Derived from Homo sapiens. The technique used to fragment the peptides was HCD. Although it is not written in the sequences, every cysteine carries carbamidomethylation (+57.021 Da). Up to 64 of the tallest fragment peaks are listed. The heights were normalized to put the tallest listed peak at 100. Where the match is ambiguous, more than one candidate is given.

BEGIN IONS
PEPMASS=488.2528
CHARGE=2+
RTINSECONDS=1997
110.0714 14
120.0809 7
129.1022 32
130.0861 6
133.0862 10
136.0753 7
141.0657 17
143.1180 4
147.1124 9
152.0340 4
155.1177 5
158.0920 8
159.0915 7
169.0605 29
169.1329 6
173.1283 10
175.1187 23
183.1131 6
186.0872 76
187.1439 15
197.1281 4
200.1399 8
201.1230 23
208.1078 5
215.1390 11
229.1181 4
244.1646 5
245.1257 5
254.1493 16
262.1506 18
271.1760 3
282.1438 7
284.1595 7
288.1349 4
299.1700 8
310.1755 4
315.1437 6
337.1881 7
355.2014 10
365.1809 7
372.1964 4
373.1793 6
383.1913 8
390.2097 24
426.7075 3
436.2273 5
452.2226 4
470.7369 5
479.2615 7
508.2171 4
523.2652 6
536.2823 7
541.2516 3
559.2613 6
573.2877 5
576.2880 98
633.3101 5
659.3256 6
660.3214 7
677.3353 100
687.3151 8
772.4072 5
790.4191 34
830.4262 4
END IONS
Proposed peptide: ANLTWQSR
Reliability: very strong, 99%
Formula: C42H66N14O13
Theoretical neutral mass: 974.4934 Da
Precursor mass error: -2.4 ppm
Protein: Set1/Ash2 histone methyltransferase complex subunit ASH2 (ASH2L, Q9UBL3)
Taxon: Homo sapiens
Stretches of unproven order: A1-N2
Fragment annotation: 158.0920 is a2, 159.0915 is immonium W, 169.0605 is b2-NH3, 175.1187 is y1, 186.0872 is b2, 187.1439 is internal-LT-CO, 197.1281 is internal-LT-H2O, 215.1390 is internal-LT, 245.1257 is y2-NH3, 262.1506 is y2, 271.1760 is a3, 282.1438 is b3-NH3, 288.1349 is internal-TW, 299.1700 is b3, 315.1437 is internal-WQ, 372.1964 is y3-H2O, 373.1793 is y3-NH3, 383.1913 is b4-NH3, 390.2097 is y3, 559.2613 is y4-NH3, 576.2880 is y4, 659.3256 is y5-H2O, 677.3353 is y5, 772.4072 is y6-H2O, 790.4191 is y6